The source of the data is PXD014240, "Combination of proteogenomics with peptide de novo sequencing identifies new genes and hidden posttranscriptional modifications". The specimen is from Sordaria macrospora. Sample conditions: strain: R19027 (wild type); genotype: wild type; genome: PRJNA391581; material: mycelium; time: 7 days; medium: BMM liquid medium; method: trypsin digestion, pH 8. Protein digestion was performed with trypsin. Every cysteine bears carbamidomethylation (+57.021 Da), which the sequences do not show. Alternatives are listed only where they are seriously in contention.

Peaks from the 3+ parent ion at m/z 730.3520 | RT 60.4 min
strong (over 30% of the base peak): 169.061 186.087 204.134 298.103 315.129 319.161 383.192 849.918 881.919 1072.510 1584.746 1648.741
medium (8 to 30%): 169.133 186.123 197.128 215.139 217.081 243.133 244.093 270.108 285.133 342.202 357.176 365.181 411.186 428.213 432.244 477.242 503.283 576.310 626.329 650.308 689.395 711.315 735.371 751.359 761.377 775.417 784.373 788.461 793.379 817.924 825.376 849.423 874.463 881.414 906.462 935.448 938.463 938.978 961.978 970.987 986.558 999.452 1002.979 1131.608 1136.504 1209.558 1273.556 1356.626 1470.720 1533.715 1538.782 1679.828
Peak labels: 204.134 y2 +GK, 319.161 y3 +D, 432.244 y4 +L, 503.283 y5 +A, 751.359 y7 +TM[+15.9949], 999.452 y9 +TM[+15.9949], 1136.504 y10 +H, 1273.556 y11 +H, 1533.715 y13 +IF, 1648.741 y14 +D, 881.414 y15(2+) +L, 186.087 b2 +AN, 315.129 b3 +E, 428.213 b4 +L, 186.123 y2-H2O, 935.448 y9-CH4SO, 1072.510 y10-CH4SO, 1209.558 y11-CH4SO, 1356.626 y12-CH4SO, 1584.746 y14-CH4SO, 849.423 y15-CH4SO(2+), 169.061 b2-NH3, 298.103 b3-NH3, 411.186 b4-NH3, 215.139 int. EL-CO, 243.133 int. EL, 244.093 int. NE, 285.133 int. FH, 342.202 int. LLD, 357.176 int. NEL
Best match: ANELLDIFHHTM[+15.9949]TM[+15.9949]ALDGK 0.99
Calculated monoisotopic mass: 2188.0293 Da
Error: +2.2 ppm
Protein's organism: Sordaria macrospora
Measured neutral mass: 2188.034 Da
Order not fixed by the main ion series: A1-N2, I7-F8, T11-M12, T13-M14, G18-K19
Probable second peptide in the scan: SEIDDIVLVGGSTR/2 at m/z 730.88, with 217.081 b2, 477.242 y5, 576.310 y6, 689.395 y7, 788.461 y8